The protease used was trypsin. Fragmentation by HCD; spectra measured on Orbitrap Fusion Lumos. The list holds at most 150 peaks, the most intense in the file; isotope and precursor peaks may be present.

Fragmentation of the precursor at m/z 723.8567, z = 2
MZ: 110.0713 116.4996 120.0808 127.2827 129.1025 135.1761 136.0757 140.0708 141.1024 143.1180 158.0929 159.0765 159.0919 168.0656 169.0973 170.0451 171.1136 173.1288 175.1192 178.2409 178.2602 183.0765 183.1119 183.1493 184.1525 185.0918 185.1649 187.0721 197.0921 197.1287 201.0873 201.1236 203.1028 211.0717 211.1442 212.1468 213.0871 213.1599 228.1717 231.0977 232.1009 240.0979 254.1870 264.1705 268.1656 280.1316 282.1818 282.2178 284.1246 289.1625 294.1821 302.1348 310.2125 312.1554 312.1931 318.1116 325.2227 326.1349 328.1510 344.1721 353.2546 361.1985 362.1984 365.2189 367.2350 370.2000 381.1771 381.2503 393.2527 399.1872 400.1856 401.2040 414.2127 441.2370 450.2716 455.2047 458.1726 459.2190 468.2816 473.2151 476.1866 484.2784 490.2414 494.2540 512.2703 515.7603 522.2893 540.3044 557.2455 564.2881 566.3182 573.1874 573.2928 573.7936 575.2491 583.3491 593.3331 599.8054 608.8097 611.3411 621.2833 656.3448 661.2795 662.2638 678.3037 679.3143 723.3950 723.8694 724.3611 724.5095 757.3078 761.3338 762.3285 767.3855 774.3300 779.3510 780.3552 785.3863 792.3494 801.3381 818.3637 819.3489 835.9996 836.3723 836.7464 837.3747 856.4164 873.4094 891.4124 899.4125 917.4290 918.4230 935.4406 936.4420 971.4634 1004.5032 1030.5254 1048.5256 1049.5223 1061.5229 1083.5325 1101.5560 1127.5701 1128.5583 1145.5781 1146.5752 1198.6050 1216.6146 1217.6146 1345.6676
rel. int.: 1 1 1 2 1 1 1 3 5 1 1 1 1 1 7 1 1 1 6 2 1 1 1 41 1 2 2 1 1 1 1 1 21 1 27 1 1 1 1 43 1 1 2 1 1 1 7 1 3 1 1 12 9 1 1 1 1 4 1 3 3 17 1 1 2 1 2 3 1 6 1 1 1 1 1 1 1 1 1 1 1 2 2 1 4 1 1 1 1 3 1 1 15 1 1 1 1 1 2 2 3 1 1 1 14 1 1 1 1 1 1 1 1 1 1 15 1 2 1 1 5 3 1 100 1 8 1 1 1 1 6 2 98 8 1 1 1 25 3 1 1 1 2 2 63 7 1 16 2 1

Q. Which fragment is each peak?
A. y(1) = 175.1192 | y(2) = 361.1985 | y(3) = 490.2414 | y(4) = 621.2833 | y(5) = 678.3037 | y(6) = 779.3510 | y(7) = 836.3723 | y(8) = 935.4406 | y(9) = 1048.5256 | y(10) = 1145.5781 | y(10)++ = 573.2928 | y(11) = 1216.6146 | y(11)++ = 608.8097 | y(12) = 1345.6676 | b(2) = 231.0977 | b(3) = 302.1348 | b(4) = 399.1872 | b(5) = 512.2703 | b(6) = 611.3411 | y(1)-NH3 = 158.0929 | y(2)-NH3 = 344.1721 | y(3)-NH3 = 473.2151 | y(5)-NH3 = 661.2795 | y(6)-H2O = 761.3338 | y(7)-H2O = 818.3637 | y(7)-NH3 = 819.3489 | y(8)-H2O = 917.4290 | y(8)-H2O++ = 459.2190 | y(9)-H2O++ = 515.7603 | y(10)-H2O = 1127.5701 | y(10)-NH3 = 1128.5583 | y(10)-H2O++ = 564.2881 | y(11)-H2O = 1198.6050 | y(11)-H2O++ = 599.8054 | b(2)-H2O = 213.0871 | b(3)-H2O = 284.1246 | b(4)-H2O = 381.1771 | b(6)-H2O = 593.3331 | a(2) = 203.1028 | a(5) = 484.2784 | a(6) = 583.3491 | internal AP-CO = 141.1024 | internal GT = 159.0765 | internal AP = 169.0973 | internal EA-H2O = 183.0765 | internal PI-CO = 183.1493 | internal IV-CO = 185.1649 | internal EA = 201.0873 | internal PI = 211.1442 | internal IV = 213.1599 | internal API = 282.1818 | internal PIV = 310.2125 | internal GME = 318.1116 | internal PIVG = 367.2350 | internal APIV = 381.2503 | internal PIVGT = 468.2816 | immonium W = 159.0919 | internal PI-CO isotope = 184.1525 | internal PI isotope = 212.1468 | b(2) isotope = 232.1009 | y(2) isotope = 362.1984 | y(10)++ isotope = 573.7936 | y(6) isotope = 780.3552 | y(7) isotope = 837.3747 | y(8) isotope = 936.4420 | y(9) isotope = 1049.5223 | y(10) isotope = 1146.5752 | y(11) isotope = 1217.6146

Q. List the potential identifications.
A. TEAPIVGTGMEWR
Estimated confidence: very strong